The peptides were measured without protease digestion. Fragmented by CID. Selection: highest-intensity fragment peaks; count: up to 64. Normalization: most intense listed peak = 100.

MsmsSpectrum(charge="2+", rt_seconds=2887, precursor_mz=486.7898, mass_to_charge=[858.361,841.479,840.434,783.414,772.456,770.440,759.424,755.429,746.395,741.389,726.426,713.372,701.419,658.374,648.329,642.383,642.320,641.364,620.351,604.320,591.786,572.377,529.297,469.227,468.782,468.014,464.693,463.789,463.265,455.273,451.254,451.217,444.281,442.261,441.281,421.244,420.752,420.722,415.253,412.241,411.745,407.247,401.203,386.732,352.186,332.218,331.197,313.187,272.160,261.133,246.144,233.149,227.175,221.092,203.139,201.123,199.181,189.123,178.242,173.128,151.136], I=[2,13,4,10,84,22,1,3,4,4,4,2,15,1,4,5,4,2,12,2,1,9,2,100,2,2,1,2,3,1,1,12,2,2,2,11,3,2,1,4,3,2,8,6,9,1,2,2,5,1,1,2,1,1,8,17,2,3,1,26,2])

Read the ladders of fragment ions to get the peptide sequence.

A neutral mass of 971.565 Da follows from the precursor at m/z 486.7898 with charge 2+.

Here is the y series, read from the C-terminus and starting from water plus a proton (19.018):
y2 203.139: +184.121 = possibly A + L/I (order not shown)
y3 331.197: +128.058 = Q
y4 444.281: +113.084 = L/I
y5 572.377: +128.096 = K
y6 701.419: +129.042 = E
y7 772.456: +71.037 = A
Remainder from the last y ion to MH+: 200.12 = possibly L/I + S, or T + V (order not shown)

b ions read from the N-terminal end; the starting point is a proton (1.007):
b2 201.123: +200.116 = possibly L/I + S, or T + V (order not shown)
b3 272.160: +71.037 = A
b4 401.203: +129.043 = E
b5 529.297: +128.094 = K
b6 642.383: +113.086 = L/I
b7 770.440: +128.057 = Q
b8 841.479: +71.039 = A
Final b -> MH+ less water: 113.08 = L/I

So far the sequence reads [gap 200.116]AEKLQAL, with masses in place of the unread parts. L is written for L/I.

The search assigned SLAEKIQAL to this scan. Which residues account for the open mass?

200.116: SL, 200.116 by calculation
The whole peptide comes to 971.565 Da, against 971.565 measured.

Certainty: very high
Fragment annotation: 203.14 [y2]; 331.20 [y3]; 444.28 [y4]; 572.38 [y5]; 701.42 [y6]; 772.46 [y7]; 386.73 [y7(2+)]; 201.12 [b2]; 272.16 [b3]; 401.20 [b4]; 529.30 [b5]; 642.38 [b6]; 770.44 [b7]; 841.48 [b8]; 421.24 [b8(2+)]; 313.19 [y3-H2O]; 755.43 [y7-NH3]; 412.24 [b8-H2O(2+)]; 173.13 [a2]; 441.28 [internal KIQA]